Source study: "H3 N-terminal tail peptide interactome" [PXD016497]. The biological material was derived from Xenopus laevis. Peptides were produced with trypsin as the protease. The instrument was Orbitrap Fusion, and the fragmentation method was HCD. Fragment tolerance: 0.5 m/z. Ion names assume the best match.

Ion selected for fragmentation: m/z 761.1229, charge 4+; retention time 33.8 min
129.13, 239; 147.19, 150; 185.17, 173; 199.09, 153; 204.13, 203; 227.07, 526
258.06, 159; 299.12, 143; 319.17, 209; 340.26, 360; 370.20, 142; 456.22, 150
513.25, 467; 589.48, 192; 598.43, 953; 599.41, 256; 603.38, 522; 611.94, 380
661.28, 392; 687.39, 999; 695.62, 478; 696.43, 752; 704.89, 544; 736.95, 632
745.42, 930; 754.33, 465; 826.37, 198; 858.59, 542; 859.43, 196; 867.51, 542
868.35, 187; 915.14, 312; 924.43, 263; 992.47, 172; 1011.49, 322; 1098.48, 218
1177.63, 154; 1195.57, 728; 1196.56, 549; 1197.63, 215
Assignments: 129.13 [y1-H2O]; 147.19 [y1]; 204.13 [y2]; 258.06 [b2]; 319.17 [y3]; 340.26 [b5 2+]; 456.22 [y4]; 513.25 [y5]; 598.43 [y12 2+]; 611.94 [b10 2+]; 661.28 [b11 2+ or b5-H2O]; 704.89 [b12 2+]; 754.33 [b13 2+]; 826.37 [y8]; 858.59 [b15-H2O 2+]; 867.51 [b15 2+]; 915.14 [b16-H2O 2+]; 924.43 [b16 2+]; 1011.49 [y10]; 1098.48 [y11]; 1177.63 [y12-H2O]; 1195.57 [y12]; 1196.56 [y12 iso1]
Assignment: QEHQRENGQDVSVPELPSGQTVIGHDGK
How sure: very high
Formula: C126H201N41O47; Monoisotopic mass: 3040.4599 Da; Precursor mass error: +0.9 ppm; Explained intensity: 56%; Backbone bonds with an ion: 15 of 27; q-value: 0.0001; Neutral mass: 3040.462 Da; Order not fixed by the main ion series: Q1-E2, H3-R5, E6-D10, V11-S12, P14-E15, G19-Q20, T21-I23